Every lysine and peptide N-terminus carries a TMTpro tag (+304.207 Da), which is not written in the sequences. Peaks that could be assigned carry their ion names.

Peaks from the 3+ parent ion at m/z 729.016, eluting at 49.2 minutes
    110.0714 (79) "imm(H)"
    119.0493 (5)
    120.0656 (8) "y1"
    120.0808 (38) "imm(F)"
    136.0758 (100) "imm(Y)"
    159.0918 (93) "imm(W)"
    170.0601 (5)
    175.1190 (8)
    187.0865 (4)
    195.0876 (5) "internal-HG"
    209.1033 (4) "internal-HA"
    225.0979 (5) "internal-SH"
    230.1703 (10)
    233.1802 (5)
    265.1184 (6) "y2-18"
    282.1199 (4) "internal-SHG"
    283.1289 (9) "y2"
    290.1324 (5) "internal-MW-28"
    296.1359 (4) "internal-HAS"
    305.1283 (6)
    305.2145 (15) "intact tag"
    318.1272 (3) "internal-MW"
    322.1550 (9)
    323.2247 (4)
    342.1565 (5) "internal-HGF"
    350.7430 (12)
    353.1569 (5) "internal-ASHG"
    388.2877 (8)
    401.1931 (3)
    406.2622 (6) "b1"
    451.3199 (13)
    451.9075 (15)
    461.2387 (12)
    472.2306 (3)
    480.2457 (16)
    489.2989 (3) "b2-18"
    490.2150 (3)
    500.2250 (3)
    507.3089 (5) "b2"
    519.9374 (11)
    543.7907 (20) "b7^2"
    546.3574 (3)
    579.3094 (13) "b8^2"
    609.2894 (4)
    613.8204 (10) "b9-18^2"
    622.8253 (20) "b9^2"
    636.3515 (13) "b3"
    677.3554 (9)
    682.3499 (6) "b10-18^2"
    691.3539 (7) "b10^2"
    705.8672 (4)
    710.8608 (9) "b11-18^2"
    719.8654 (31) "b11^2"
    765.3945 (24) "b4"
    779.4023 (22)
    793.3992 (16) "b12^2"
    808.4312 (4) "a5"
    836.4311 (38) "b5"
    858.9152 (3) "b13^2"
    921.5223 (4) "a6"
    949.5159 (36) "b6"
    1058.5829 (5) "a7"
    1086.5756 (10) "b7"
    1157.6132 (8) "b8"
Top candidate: TTEEALHASHGFMWYT (firm, 99%)
Modifications: only the fixed ones | Chemical formula: C93[13C]7H142N22[15N]2O29S | Share of listed intensity explained: 77% | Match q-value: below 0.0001 | Protein match: NADH dehydrogenase [ubiquinone] 1 alpha subcomplex subunit 13 (NDUFA13, Q9P0J0) | Order not shown by the fragments: none

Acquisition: Origin (species): Homo sapiens. Experimental condition: strain: LNCaP; material: nuclear lysate. Protein cleavage by trypsin. Acquisition: HCD on Orbitrap Exploris 480.